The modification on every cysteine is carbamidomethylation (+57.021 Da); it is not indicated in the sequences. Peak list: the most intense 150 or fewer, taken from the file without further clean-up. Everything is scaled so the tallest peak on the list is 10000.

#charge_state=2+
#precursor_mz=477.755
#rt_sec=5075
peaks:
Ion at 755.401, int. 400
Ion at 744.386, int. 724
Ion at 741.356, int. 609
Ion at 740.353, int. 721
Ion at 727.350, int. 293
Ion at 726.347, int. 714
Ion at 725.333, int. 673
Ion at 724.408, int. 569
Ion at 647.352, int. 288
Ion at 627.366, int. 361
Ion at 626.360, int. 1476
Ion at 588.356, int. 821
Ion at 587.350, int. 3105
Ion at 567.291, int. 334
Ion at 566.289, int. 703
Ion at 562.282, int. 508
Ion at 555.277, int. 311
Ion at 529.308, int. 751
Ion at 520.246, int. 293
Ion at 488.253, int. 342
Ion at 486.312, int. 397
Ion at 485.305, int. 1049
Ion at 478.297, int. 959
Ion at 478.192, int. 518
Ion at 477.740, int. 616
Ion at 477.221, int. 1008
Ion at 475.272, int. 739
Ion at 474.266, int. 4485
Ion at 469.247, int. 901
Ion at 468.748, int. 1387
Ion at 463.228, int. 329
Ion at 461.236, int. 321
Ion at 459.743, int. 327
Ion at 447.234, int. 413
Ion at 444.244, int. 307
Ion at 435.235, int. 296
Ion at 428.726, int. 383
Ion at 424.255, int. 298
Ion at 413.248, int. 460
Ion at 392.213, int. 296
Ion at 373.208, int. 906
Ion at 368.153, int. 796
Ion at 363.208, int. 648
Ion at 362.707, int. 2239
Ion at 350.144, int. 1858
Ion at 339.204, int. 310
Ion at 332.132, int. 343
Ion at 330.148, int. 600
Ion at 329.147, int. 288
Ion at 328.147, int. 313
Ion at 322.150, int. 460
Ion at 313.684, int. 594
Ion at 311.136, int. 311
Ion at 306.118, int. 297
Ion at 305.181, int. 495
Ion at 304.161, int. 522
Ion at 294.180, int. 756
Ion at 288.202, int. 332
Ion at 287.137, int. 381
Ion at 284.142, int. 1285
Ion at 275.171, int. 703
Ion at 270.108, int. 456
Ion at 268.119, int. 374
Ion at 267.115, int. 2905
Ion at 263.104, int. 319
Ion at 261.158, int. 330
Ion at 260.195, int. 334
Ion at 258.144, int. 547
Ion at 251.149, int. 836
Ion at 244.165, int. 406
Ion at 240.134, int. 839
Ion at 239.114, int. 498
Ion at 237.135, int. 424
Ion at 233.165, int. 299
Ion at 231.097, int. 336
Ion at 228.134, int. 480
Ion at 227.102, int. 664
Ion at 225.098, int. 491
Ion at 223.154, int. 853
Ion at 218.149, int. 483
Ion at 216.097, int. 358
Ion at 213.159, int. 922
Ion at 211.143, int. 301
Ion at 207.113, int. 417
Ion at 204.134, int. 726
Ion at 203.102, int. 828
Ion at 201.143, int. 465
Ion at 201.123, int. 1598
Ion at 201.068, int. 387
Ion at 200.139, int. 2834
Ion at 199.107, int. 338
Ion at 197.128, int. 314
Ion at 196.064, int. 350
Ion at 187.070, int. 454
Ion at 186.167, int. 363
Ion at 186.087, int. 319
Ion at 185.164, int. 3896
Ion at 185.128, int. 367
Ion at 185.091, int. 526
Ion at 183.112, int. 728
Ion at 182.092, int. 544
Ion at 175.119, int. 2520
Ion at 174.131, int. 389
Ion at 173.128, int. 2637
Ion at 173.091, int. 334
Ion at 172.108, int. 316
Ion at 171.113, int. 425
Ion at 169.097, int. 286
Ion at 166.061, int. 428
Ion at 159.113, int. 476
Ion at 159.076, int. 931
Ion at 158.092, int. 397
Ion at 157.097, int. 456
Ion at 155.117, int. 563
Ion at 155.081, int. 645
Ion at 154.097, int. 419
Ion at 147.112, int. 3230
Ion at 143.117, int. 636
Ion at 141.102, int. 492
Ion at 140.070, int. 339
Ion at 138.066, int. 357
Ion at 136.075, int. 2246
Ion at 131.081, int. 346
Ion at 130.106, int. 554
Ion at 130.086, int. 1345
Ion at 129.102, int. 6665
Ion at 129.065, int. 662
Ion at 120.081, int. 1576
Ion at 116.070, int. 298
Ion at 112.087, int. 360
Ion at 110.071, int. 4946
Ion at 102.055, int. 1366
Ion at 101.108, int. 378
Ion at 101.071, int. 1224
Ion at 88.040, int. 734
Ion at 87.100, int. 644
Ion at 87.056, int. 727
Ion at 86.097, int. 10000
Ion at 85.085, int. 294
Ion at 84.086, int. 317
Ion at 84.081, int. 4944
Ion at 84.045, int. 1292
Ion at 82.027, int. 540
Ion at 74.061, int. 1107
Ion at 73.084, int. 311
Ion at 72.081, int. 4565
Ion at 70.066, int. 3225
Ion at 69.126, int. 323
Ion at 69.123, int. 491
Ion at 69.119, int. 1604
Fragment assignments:
175.12	y1 +R
304.16	y2 +E
474.27	y4 +GI
587.35	y5 +L
294.18	y5^2
724.41	y6 +H
362.71	y6^2
231.10	b2 +ET
368.15	b3 +H
158.09	y1-NH3
287.14	y2-NH3
350.14	b3-H2O
463.23	b4-H2O
520.25	b5-H2O
102.06	a1
203.10	a2
468.75	parent-H2O^2
74.06	imm T
84.05	imm E-H2O
86.10	imm L/I
110.07	imm H
112.09	imm R-NH3
87.10	imm L/I M+1
363.21	y6^2 M+1
469.25	parent-H2O^2 M+1
475.27	y4 M+1
588.36	y5 M+1
Sequence: ETHLGIER 95%
Modifications: none | Monoisotopic mass: 953.4930 Da | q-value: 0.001 | Measured neutral mass: 953.495 Da | Residues the ladder does not order: E1-T2, G5-I6

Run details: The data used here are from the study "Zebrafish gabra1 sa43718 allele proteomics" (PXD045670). The sample comes from Danio rerio. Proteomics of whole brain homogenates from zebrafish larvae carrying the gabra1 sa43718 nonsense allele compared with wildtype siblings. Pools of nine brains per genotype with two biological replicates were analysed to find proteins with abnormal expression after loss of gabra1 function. Recorded for this sample: material: whole brain homogenate. The peptides result from digestion with trypsin. MS used: Q Exactive.